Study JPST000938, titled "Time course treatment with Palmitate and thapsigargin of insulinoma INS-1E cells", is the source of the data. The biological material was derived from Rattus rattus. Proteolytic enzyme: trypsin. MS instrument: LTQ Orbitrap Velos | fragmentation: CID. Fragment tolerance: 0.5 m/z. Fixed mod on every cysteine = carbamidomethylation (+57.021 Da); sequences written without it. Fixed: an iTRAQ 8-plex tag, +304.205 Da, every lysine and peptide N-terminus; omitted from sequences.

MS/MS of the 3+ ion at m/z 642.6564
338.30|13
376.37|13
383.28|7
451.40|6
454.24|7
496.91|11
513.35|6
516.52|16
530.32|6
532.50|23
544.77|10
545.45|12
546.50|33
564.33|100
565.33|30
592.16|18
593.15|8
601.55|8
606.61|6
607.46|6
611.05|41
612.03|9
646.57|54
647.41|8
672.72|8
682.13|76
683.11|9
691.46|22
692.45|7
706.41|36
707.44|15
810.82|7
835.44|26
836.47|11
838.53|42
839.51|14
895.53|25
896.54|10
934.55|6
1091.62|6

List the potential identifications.
ASEVM(+15.99)GPVEAAPEYR, very strong, 99%

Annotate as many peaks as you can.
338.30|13 [y2]
376.37|13 [b1]
383.28|7 [unknown]
451.40|6 [unknown]
454.24|7 [unknown]
496.91|11 [b7^2+]
513.35|6 [unknown]
516.52|16 [y9^2+]
530.32|6 [unknown]
532.50|23 [unknown]
544.77|10 [y10^2+]
545.45|12 [unknown]
546.50|33 [b8^2+]
564.33|100 [y4]
565.33|30 [y4 M+1]
592.16|18 [unknown]
593.15|8 [unknown]
601.55|8 [unknown]
606.61|6 [unknown]
607.46|6 [unknown]
611.05|41 [b9^2+]
612.03|9 [unknown]
646.57|54 [b10^2+]
647.41|8 [unknown]
672.72|8 [unknown]
682.13|76 [b11^2+]
683.11|9 [unknown]
691.46|22 [b4]
692.45|7 [b4 M+1]
706.41|36 [y6]
707.44|15 [y6 M+1]
810.82|7 [unknown]
835.44|26 [y7]
836.47|11 [y7 M+1]
838.53|42 [b5]
839.51|14 [b5 M+1]
895.53|25 [b6]
896.54|10 [b6 M+1]
934.55|6 [y8]
1091.62|6 [b8]

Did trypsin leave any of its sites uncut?
No.

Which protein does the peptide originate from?
U4/U6 small nuclear ribonucleoprotein Prp31 (Prpf31, A6KS26, Rattus norvegicus), residues 77 to 91.

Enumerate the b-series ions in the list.
b1, b4, b5, b6, b7, b8, b9, b10 and b11.